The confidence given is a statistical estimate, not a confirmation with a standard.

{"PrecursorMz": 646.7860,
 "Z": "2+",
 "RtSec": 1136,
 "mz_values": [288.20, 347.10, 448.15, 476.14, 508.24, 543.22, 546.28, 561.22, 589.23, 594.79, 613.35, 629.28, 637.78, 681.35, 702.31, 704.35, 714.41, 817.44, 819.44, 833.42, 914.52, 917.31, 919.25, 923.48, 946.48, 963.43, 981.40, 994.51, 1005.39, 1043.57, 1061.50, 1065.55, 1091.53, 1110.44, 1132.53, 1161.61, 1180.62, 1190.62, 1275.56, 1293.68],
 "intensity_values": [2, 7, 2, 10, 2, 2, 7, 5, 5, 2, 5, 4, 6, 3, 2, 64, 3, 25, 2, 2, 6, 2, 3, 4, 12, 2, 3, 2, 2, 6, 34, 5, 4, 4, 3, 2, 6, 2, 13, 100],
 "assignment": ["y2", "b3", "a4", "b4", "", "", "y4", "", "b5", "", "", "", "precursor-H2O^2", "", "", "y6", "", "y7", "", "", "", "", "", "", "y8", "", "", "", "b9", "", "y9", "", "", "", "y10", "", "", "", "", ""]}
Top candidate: C[+57.0215]ADELGTEELR
Match probability: 0.99
Elemental formula: C51H85N15O22S; Theoretical neutral mass: 1291.5714 Da; Precursor error: -10.8 ppm; Matched intensity: 48%; Taxon: Periconia digitata; Precursor neutral mass: 1291.557 Da

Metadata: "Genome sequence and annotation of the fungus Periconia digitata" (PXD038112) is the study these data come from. Organism of origin: Periconia digitata. Experimental condition: strain: Y3 (CNCM I-4278); material: mycelium. The protease here was trypsin. Recorded on timsTOF Pro.